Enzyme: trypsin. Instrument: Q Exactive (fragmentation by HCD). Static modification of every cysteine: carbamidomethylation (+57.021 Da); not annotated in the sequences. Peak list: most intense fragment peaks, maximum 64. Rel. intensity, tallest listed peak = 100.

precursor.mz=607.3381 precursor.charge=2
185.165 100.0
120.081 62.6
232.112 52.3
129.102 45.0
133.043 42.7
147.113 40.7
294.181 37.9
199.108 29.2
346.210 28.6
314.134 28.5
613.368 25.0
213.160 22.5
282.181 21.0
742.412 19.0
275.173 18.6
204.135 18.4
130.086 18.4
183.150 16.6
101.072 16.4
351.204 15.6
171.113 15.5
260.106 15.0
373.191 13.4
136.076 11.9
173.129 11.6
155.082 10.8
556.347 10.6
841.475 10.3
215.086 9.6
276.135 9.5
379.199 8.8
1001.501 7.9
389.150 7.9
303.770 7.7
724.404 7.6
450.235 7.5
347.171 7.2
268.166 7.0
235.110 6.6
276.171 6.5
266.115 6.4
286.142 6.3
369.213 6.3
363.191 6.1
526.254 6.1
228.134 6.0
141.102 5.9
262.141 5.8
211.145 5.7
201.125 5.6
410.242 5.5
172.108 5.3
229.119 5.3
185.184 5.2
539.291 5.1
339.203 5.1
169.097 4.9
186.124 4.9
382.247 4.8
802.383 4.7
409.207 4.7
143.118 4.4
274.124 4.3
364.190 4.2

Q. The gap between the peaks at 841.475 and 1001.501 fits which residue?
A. A residue mass of 160.031, that of cysteine (C) with carbamidomethylation, matches the observed gap of 160.026.

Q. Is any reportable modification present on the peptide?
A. No, nothing to report.

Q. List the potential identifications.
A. VICVEGPIAAGK
Confidence: probable, 90%

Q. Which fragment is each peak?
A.
147.113,y1
204.135,y2
275.173,y3
346.210,y4
556.347,y6
613.368,y7
742.412,y8
841.475,y9
1001.501,y10
213.160,b2
373.191,b3
129.102,y1-H2O
130.086,y1-NH3
186.124,y2-H2O
724.404,y8-H2O
363.191,y8-NH3 2+
185.165,a2
268.166,int(GPI)
282.181,int(PIA)
286.142,int(VEG)
339.203,int(GPIA)
389.150,int(CVE)
410.242,int(PIAAG)
133.043,Imm-C(cam)

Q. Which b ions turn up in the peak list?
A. b2 and b3.

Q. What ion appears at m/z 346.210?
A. Identity of m/z 346.210: y4 - the last 4 residues (AAGK), charge 1+.

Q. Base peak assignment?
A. For m/z 185.165, the assignment is a2: the first 2 residues (VI), charge 1+, minus CO.